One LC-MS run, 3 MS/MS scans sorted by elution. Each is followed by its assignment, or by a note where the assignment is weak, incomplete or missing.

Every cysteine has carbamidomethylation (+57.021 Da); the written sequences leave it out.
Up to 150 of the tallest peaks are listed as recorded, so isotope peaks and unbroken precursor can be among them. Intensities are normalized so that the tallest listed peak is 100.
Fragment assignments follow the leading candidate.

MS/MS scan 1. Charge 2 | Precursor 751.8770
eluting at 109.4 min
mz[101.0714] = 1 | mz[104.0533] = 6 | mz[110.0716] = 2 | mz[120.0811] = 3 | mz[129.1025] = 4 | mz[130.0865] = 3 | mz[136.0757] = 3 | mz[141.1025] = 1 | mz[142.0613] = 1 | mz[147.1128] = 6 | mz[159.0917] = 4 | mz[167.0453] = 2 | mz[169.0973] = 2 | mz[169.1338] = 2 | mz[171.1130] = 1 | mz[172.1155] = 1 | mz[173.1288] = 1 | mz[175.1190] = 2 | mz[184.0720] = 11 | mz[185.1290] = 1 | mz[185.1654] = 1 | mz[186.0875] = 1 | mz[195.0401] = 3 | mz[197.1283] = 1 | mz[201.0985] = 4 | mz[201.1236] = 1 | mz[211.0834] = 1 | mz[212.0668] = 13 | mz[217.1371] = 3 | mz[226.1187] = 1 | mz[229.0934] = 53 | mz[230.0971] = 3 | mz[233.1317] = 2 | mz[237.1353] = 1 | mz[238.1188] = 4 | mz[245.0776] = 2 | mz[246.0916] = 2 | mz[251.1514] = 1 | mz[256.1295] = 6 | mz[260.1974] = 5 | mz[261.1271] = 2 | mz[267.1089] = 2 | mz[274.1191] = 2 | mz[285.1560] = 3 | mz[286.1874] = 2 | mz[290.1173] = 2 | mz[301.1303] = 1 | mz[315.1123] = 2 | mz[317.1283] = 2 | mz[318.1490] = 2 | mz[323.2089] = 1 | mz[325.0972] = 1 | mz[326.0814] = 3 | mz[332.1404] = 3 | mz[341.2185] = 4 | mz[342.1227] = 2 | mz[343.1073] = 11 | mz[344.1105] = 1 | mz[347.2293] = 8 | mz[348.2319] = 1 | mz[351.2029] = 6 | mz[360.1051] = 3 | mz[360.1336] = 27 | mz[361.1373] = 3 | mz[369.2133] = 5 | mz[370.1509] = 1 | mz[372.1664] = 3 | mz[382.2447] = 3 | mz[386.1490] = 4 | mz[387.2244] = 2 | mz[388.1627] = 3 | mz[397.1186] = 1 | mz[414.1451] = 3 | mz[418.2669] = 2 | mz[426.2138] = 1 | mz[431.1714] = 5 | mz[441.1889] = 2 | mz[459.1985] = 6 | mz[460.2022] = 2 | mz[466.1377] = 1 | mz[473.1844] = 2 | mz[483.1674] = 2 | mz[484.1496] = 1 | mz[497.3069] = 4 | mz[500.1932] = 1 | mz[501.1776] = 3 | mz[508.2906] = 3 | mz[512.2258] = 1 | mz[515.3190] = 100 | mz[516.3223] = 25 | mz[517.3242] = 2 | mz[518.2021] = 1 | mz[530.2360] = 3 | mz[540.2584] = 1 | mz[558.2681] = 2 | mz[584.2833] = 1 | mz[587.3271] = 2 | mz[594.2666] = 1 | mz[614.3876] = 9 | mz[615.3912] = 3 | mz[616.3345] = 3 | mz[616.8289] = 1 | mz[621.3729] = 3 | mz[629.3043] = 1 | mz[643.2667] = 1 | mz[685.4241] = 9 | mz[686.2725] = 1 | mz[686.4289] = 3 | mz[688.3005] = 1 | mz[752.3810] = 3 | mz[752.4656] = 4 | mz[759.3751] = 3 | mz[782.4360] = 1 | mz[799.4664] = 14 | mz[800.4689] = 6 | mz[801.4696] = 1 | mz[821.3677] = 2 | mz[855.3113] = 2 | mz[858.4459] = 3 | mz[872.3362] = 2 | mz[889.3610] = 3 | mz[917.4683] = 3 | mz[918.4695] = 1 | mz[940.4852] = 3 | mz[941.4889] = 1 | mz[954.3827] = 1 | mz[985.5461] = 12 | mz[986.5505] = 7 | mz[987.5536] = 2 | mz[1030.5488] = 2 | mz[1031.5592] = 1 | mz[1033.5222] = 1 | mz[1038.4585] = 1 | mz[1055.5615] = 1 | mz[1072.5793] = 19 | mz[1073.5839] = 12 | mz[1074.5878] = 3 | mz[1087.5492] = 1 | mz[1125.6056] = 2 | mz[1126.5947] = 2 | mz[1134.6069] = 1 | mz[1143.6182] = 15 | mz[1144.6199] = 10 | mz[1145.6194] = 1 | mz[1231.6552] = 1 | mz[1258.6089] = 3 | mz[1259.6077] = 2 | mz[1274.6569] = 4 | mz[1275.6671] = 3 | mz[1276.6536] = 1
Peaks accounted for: immonium M = 104.05, y1-H2O = 129.10, y1-NH3 = 130.09, internal-PA-CO = 141.10, y1 = 147.11, immonium W = 159.09, internal-PA = 169.10, internal-VP-CO = 169.13, internal-AV = 171.11, internal-SI-CO = 173.13, internal-NA = 186.09, internal-VP = 197.13, a2 = 201.10, internal-SI = 201.12, b2-H2O = 211.08, b2-NH3 = 212.07, b2 = 229.09, b2 iso1 = 230.10, internal-PAS-H2O = 238.12, internal-NM = 246.09, internal-PAS = 256.13, y2 = 260.20, internal-SW = 274.12, internal-NAV = 285.16, internal-MAS = 290.12, internal-WN = 301.13, internal-NMA = 317.13, a3 = 332.14, b3-H2O = 342.12, b3-NH3 = 343.11, b3-NH3 iso1 = 344.11, y3 = 347.23, y3 iso1 = 348.23, b3 = 360.13, b3 iso1 = 361.14, internal-PASI = 369.21, internal-SWN-H2O = 370.15, internal-WNA = 372.17, internal-SWN = 388.16, b4-NH3 = 414.15, y4 = 418.27, b4 = 431.17, internal-ASWN = 459.20, internal-ASWN iso1 = 460.20, y5-H2O = 497.31, b5-H2O = 500.19, b5-NH3 = 501.18, y5 = 515.32, y5 iso1 = 516.32, y5 iso2 = 517.32, b5 = 518.20, y6 = 614.39, y6 iso1 = 615.39, y7 = 685.42, b6-H2O = 686.27, y7 iso1 = 686.43, y8-NH3 = 782.44, y8 = 799.47, y8 iso1 = 800.47, y8 iso2 = 801.47, b8-NH3 = 872.34, b8 = 889.36, y9 = 985.55, y9 iso1 = 986.55, y9 iso2 = 987.55, y10-NH3 = 1055.56, y10 = 1072.58, y10 iso1 = 1073.58, y10 iso2 = 1074.59, y11-H2O = 1125.61, y11-NH3 = 1126.59, y11 = 1143.62, y11 iso1 = 1144.62, y11 iso2 = 1145.62, y12 = 1274.66, y12 iso1 = 1275.67
Proposed peptide: NNMASWNAVPASIK
Estimated confidence: 99%
Looks chimeric with: DEDIIAEENIVSR [z=2] - y1 = 175.12, b2 = 245.08, b3 = 360.11, b4 = 473.18, y8 = 917.47, y9 = 1030.55

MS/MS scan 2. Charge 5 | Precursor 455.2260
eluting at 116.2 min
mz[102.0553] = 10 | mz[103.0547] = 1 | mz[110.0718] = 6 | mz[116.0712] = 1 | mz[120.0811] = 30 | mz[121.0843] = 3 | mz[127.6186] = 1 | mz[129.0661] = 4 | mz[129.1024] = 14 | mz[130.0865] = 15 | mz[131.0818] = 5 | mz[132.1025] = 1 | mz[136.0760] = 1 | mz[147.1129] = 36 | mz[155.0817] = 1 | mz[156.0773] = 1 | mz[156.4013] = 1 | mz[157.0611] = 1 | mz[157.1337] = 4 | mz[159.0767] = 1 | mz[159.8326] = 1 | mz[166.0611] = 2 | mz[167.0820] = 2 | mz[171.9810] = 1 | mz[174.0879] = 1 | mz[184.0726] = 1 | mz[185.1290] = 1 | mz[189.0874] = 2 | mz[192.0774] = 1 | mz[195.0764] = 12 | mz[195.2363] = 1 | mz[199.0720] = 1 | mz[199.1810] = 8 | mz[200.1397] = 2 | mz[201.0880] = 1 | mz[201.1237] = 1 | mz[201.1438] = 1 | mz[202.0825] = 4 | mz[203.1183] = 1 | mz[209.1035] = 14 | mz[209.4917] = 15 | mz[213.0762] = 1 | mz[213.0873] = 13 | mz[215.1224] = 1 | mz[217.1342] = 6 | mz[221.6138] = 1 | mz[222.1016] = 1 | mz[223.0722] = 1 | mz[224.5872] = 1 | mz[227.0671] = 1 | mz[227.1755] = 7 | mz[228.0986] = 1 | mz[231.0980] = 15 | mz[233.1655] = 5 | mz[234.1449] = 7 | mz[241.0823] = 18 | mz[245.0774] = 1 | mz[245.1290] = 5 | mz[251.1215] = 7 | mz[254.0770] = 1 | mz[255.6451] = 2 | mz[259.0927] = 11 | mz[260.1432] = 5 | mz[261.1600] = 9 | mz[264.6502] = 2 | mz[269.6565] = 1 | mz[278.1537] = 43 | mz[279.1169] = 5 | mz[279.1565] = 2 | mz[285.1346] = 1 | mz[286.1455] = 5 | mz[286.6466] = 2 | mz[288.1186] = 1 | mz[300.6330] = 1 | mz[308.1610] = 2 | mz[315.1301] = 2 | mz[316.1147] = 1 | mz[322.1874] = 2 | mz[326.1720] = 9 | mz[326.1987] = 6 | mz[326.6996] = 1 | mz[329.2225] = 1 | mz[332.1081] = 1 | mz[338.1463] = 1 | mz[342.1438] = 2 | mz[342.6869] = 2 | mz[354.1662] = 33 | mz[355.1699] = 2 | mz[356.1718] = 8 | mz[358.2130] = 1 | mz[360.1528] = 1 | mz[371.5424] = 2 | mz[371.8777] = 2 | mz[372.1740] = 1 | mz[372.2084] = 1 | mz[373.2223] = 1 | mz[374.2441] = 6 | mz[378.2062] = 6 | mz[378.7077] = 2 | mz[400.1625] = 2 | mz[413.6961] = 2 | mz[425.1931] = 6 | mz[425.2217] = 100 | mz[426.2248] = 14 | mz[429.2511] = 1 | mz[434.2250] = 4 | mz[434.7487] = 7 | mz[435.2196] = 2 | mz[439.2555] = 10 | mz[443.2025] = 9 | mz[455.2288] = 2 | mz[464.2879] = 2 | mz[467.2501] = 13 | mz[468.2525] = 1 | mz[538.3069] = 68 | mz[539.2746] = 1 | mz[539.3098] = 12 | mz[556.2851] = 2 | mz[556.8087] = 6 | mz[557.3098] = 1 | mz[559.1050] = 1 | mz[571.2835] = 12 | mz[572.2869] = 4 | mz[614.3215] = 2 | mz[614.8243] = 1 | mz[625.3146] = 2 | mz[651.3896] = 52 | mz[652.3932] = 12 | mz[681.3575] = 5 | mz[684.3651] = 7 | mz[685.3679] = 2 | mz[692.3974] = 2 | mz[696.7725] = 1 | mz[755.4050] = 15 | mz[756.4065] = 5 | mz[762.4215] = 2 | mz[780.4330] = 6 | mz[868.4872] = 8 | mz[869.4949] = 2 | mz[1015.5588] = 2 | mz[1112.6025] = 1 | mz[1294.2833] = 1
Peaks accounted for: immonium E = 102.06, immonium H = 110.07, immonium F = 120.08, immonium F iso1 = 121.08, y1-H2O = 129.10, y1-NH3 = 130.09, y1 = 147.11, b2 = 209.10, y2 = 234.14, y5++ = 286.15, y5++ iso1 = 286.65, internal-SAE = 288.12, internal-AED = 316.11, internal-AIH = 322.19, internal-HAE = 338.15, y6++ = 342.69, b3 = 356.17, internal-PFI = 358.21, internal-DPF = 360.15, y10+++ = 371.54, y10+++ iso1 = 371.88, y10+++ iso2 = 372.21, y7++ = 378.21, y7++ iso1 = 378.71, b4-H2O = 425.19, internal-PFIA = 429.25, y4 = 434.23, y8++ = 434.75, b4 = 443.20, b5 = 556.29, y10++ = 556.81, y10++ iso1 = 557.31, y5 = 571.28, y5 iso1 = 572.29, y11++ = 614.32, y11++ iso1 = 614.82, b6-H2O = 625.31, y6 = 684.37, y6 iso1 = 685.37, y7 = 755.41, y7 iso1 = 756.41, y8 = 868.49, y8 iso1 = 869.49, y9 = 1015.56, y10 = 1112.60
Proposed peptide: AHFSISN(deam)SAEDPFIAIHAESK
Estimated confidence: 65%
Close rivals: AHFSISNSAEDPFIAIHAESK selected as M+1, probability 30%
A deamidated peptide is hard to tell from a heavier isotope of the unmodified one.

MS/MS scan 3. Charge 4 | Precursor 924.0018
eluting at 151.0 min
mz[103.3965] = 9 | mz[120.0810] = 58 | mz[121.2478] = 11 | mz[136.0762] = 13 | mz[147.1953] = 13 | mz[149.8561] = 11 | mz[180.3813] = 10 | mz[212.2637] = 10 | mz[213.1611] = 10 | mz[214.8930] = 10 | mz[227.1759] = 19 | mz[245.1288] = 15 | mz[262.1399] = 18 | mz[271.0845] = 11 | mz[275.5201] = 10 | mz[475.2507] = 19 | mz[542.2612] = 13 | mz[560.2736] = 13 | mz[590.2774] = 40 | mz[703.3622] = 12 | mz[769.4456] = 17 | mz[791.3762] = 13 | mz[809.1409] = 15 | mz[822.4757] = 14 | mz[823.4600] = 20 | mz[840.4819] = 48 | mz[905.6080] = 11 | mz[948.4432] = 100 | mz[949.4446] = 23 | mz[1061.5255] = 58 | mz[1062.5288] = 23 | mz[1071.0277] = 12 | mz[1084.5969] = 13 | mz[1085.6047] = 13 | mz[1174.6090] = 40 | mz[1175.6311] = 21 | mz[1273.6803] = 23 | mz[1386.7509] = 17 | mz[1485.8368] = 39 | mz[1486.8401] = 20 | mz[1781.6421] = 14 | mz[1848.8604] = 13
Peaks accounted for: immonium F = 120.08, internal-VL = 213.16, b2 = 227.18, internal-PF = 245.13, y2 = 262.14, y4 = 475.25, internal-PFISD = 560.27, y5 = 590.28, y6 = 703.36, b7 = 769.45, b8-H2O = 822.48, b8-NH3 = 823.46, b8 = 840.48, y8 = 948.44, y8 iso1 = 949.44, y9 = 1061.53, y9 iso1 = 1062.53, b10 = 1084.60, b10 iso1 = 1085.60, y10 = 1174.61, y11 = 1273.68, y13 = 1485.84, y13 iso1 = 1486.84
Proposed peptide: ILLNTDVAPFISDFTAFQNVVLVLLNMLDNVDK selected as M+1
Estimated confidence: 90%

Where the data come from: Sample origin: Homo sapiens. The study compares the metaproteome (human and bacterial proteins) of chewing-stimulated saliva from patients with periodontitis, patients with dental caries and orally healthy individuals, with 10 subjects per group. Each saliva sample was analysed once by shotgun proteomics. Experimental condition: material: stimulated saliva; extract: LysC and trypsin digest; method: nano-LC C18 reversed phase, Q Exactive HF, top12 DDA HCD. The proteins underwent trypsin digestion. The experiment used HCD for fragmentation.